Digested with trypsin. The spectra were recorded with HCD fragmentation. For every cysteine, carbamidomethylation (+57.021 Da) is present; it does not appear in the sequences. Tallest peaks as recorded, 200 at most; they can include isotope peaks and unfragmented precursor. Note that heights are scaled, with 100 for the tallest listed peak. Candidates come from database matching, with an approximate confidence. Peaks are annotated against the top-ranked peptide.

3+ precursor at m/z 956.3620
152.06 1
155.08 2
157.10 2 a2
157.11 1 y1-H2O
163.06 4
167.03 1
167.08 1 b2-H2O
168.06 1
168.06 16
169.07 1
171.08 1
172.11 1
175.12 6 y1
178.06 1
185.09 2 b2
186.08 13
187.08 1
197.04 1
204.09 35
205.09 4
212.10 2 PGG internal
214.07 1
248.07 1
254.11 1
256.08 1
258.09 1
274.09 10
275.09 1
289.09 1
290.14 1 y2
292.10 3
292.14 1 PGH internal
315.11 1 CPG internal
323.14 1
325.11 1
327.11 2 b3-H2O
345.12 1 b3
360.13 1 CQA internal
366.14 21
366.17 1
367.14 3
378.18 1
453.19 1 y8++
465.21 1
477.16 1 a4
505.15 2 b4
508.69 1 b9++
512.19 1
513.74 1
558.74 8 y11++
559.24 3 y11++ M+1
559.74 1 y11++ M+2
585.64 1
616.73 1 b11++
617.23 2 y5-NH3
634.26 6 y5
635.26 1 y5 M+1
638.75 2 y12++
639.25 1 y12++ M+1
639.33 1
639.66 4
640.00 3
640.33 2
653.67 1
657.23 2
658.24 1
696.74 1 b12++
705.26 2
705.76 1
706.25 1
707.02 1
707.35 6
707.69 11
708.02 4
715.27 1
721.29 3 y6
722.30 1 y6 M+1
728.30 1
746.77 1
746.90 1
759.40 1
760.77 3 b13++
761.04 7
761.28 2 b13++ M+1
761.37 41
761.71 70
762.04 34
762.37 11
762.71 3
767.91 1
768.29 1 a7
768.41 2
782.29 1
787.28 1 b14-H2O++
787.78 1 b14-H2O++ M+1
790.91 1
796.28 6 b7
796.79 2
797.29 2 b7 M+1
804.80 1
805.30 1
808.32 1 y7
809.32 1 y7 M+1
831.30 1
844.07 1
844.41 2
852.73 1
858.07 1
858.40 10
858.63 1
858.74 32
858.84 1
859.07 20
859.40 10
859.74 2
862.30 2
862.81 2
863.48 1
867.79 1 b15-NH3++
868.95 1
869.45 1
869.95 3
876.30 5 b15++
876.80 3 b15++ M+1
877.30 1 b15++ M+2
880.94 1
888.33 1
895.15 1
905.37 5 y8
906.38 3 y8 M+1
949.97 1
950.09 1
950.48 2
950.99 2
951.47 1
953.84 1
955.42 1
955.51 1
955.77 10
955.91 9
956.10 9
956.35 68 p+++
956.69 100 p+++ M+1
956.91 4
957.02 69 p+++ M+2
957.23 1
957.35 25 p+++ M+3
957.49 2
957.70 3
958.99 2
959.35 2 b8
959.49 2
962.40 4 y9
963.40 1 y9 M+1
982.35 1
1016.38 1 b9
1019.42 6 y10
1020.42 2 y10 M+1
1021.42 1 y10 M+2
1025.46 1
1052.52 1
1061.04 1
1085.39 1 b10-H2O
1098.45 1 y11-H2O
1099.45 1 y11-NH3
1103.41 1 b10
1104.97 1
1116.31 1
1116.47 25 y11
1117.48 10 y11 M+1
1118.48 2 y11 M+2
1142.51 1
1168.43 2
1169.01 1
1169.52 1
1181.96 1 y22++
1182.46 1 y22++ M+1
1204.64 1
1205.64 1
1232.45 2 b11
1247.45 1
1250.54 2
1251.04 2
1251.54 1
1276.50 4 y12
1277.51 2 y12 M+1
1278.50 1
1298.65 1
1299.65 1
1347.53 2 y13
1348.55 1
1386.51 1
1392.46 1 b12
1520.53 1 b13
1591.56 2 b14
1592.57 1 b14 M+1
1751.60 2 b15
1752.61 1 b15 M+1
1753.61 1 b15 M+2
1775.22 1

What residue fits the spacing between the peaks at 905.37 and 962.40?
Here the gap is 57.03, a match for glycine (G) with its residue mass of 57.02.

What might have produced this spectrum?
* PSCCPGHYGSECQACPGGPSSPCSDR (prob. 0.99)

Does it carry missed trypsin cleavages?
Zero missed sites.

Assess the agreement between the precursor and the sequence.
Using the theoretical m/z of 956.3613, one obtains an error of +0.7 ppm.

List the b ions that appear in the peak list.
b2, b3, b4, b7, b8, b9, b10, b11, b12, b13, b14 and b15.

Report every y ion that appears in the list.
y1, y2, y5, y6, y7, y8, y9, y10, y11, y12, y13 and y22.